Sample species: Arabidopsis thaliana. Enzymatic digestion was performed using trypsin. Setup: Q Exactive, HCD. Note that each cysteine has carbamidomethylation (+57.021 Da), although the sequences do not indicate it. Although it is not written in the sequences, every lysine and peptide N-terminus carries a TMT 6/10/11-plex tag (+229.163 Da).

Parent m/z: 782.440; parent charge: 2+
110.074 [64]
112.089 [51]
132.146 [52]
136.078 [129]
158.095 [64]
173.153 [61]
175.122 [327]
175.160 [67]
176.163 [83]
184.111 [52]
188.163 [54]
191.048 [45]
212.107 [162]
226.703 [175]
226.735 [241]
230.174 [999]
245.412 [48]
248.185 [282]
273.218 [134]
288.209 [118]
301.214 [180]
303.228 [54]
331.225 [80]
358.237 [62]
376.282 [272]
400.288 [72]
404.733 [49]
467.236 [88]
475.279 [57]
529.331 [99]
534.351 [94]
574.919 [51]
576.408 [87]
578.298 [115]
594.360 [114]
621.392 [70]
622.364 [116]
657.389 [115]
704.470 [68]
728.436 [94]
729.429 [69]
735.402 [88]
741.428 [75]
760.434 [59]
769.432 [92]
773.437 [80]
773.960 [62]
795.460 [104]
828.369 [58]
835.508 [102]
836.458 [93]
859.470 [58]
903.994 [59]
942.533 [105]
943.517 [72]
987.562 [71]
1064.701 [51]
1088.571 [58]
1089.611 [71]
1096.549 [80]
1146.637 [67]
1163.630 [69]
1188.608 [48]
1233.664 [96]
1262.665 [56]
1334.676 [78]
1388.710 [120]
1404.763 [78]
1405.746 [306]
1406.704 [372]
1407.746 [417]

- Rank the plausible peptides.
  TSGFFSSSGTK
Confidence in the match: 99%

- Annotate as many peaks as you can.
  230.174 intact tag, 303.228 a1+, 331.225 b1+, 376.282 y1+, 475.279 b3+, 534.351 y3+, 594.360 a4+, 621.392 y4+, 622.364 b4+, 741.428 a5+, 769.432 b5+, 773.437 precursor-H2O++, 795.460 y6+, 942.533 y7+, 943.517 b7+, 1089.611 y8+, 1146.637 y9+, 1188.608 b10+, 1233.664 y10+
Probably mixed in: AVEQAMQTVK, 2+, precursor 781.97. Ions: 400.288 b2+, 529.331 b3+, 576.408 y3+, 657.389 b4+, 704.470 y4+, 728.436 b5+, 835.508 y5+, 859.470 b6+